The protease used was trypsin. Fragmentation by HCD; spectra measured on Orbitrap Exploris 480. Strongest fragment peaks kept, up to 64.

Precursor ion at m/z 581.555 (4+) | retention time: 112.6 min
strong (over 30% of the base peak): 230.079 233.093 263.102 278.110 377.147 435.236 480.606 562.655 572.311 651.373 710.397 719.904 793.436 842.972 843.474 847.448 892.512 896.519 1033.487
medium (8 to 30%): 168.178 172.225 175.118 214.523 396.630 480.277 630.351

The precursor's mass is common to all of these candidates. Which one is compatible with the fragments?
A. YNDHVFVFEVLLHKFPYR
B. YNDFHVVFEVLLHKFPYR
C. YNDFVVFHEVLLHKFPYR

Final answer: C, YNDFVVFHEVLLHKFPYR. Compare the matched b and y ions: 6 for A, 7 for B and 11 for C.

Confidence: 0.99
Peak identities: 175.118 y1; 435.236 y3; 710.397 y5; 847.448 y6; 651.373 y10++; 719.904 y11++; 480.277 y11+++; 793.436 y12++; 842.972 y13++; 892.512 y14++; 278.110 b2; 230.079 int. ND; 263.102 int. DF; 377.147 int. NDF